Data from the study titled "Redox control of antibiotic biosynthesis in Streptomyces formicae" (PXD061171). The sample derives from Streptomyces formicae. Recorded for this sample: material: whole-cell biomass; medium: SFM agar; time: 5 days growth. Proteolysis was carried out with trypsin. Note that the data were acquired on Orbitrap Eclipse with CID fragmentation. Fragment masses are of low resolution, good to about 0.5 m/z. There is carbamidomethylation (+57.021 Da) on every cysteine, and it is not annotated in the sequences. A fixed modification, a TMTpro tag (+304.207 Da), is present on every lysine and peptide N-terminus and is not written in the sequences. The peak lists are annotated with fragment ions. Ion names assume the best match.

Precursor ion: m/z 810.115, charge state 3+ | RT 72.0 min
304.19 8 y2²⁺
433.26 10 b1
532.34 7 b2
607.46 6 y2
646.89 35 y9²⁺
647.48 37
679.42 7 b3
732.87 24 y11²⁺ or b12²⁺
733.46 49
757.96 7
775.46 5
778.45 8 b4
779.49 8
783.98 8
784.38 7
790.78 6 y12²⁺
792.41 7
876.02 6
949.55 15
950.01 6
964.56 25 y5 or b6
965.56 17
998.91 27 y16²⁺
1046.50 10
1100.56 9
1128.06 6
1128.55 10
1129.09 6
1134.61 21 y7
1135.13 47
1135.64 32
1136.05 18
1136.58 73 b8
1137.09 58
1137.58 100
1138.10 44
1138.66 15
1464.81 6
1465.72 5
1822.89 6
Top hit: QVFVADGDSAGLELDRK
Chance of being right: 99%
PTMs: only the fixed ones
Elemental formula: C94[13C]14H176N24[15N]4O34
Share of listed intensity explained: 32%
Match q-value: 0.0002
Taxon: Streptomyces formicae
Precursor neutral mass: 2427.323 Da